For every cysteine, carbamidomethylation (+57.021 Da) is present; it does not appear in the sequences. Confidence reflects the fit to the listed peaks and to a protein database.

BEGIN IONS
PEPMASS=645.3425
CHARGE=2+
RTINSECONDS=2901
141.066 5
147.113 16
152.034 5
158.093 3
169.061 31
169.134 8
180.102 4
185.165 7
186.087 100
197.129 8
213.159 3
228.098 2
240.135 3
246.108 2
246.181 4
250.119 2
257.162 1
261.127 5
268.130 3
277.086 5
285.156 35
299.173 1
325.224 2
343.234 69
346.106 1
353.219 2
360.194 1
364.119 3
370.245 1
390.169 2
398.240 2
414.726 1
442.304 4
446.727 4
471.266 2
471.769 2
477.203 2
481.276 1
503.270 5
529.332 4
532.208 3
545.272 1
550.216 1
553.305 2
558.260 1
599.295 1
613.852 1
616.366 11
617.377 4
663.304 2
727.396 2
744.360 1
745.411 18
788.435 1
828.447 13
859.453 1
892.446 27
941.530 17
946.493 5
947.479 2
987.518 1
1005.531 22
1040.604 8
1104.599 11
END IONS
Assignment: GQVLM[+15.9949]ESSVPVK - high
Chemical formula: C55H96N14O19S; Precursor mass error: +0.6 ppm; Intensity explained: 90%; Protein's organism: Ramazzottius varieornatus
Marked peaks: 186.087 is b2, 343.234 is y3, 285.156 is b3, 169.061 is b2-NH3, 892.446 is y8, 1005.531 is y9, 745.411 is y7, 941.530 is y9-CH4SO, 147.113 is y1, 828.447 is y8-CH4SO, 1104.599 is y10, 616.366 is y6, 1040.604 is y10-CH4SO, 197.129 is int. VP, 169.134 is int. VP-CO, 185.165 is int. VL-CO, 277.086 is int. M[+15.9949]E, 261.127 is int. LM[+15.9949], 503.270 is y9++, 246.181 is y2, 442.304 is y4, 529.332 is y5, 446.727 is y8++, 268.130 is b3-NH3, 213.159 is int. VL, 364.119 is int. M[+15.9949]ES, 158.093 is a2, 398.240 is b4, 325.224 is y3-H2O, 390.169 is int. LM[+15.9949]E, 471.769 is y9-CH4SO++ isotope, 727.396 is y7-H2O, 471.266 is y9-CH4SO++, 477.203 is int. LM[+15.9949]ES, 346.106 is int. M[+15.9949]ES-H2O, 987.518 is y9-H2O, 370.245 is a4, 481.276 is b5-CH4SO, 414.726 is y8-CH4SO++, 257.162 is a3, 545.272 is b5, 360.194 is int. VLM[+15.9949]

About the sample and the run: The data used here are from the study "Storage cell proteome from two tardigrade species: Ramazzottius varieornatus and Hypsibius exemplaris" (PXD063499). The study covers Ramazzottius varieornatus and Hypsibius exemplaris. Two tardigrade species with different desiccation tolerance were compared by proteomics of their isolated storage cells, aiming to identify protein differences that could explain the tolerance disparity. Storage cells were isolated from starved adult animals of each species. Sample details: material: storage cells; treatment: starved 48 h. Digested with trypsin. Precursors were fragmented using HCD; instrument: Orbitrap Exploris 480.